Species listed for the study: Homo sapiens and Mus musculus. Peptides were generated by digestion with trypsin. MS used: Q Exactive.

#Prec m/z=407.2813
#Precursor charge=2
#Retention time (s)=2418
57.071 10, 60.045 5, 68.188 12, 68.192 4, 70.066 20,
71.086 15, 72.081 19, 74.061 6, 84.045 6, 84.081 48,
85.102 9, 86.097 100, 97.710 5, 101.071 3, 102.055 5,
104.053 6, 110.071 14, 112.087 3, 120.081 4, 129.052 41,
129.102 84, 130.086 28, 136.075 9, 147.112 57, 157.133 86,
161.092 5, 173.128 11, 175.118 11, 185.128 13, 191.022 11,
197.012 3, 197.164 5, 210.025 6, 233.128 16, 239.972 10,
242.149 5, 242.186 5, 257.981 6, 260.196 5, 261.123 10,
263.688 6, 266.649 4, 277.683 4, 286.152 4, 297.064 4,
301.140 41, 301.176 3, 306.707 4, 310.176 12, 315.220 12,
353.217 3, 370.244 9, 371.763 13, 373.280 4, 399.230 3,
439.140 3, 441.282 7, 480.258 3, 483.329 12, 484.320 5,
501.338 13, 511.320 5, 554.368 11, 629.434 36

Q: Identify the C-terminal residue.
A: K, that is, lysine.

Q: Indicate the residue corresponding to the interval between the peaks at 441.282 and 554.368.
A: It works out to 113.086, which fits leucine or isoleucine (L/I) (residue mass 113.084).

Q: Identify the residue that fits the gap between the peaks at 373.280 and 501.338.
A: Between the peaks lies a gap of 128.058, matching glutamine (Q), for which the residue mass is 128.059.

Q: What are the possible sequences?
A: AIKQIIK
Match probability: 98%
Other possibilities: none close

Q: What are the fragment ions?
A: 86.097 (Imm-L/I), 157.133 (a2), 129.102 (y1-H2O), 147.112 (y1), 84.081 (Imm-K-NH3), 629.434 (y5), 130.086 (y1-NH3), 501.338 (y4), 371.763 (y6 2+), 185.128 (b2), 315.220 (y5 2+), 483.329 (y4-H2O), 554.368 (b5), 370.244 (int IKQ), 441.282 (b4), 84.045 (Imm-Q-NH3), 260.196 (y2), 242.149 (int QI), 242.186 (y2-H2O), 306.707 (y5-NH3 2+), 373.280 (y3), 277.683 (b5 2+), 101.071 (Imm-Q)

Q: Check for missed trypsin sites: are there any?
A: It contains 1, located after K3.

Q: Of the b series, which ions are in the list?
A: b2, b4 and b5.

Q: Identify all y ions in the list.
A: y1, y2, y3, y4, y5 and y6.